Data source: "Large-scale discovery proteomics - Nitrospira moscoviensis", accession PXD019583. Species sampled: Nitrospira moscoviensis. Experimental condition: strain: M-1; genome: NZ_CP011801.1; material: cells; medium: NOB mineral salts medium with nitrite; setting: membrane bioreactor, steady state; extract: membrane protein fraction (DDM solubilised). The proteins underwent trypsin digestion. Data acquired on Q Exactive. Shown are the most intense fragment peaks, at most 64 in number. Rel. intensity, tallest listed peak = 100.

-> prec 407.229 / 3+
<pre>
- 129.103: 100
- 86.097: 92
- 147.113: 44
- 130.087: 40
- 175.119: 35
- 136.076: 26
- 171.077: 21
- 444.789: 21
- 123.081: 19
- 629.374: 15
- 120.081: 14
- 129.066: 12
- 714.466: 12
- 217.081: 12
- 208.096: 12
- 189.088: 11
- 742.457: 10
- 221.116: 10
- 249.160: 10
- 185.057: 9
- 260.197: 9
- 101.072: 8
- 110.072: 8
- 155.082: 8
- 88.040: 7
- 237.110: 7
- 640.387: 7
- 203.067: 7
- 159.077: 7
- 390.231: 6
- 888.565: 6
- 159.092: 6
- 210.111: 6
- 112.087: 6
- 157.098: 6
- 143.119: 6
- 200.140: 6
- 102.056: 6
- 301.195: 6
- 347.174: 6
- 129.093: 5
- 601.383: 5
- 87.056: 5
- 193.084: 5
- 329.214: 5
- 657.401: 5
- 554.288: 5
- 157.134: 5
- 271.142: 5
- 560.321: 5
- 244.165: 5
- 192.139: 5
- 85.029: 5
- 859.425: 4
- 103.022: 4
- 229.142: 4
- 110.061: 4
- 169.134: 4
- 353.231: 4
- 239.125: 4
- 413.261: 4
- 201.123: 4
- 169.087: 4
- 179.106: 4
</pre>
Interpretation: TDDPVRLYLK [probable]
Mods: none
Formula: C55H90N14O17
Explained intensity: 53%
Bonds covered: 4 of 9
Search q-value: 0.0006
Protein match: RNA polymerase sigma factor SigA (rpoD, A0A0K2G9K6)
Location: 103-112
Species: Nitrospira moscoviensis
Order not shown by the fragments: T1-D2, P4-Y8
Peak identities: L/I immonium at 86.10; D immonium at 88.04; R-17 immonium at 112.09; y1-18 at 129.10; y1-17 at 130.09; Y immonium at 136.08; y1 at 147.11; a2 at 189.09; b2 at 217.08; y2 at 260.20; int. PVR at 353.23; y7(2+) at 444.79; int. PVRLY at 629.37; int. PVRLYL at 742.46; y7 at 888.57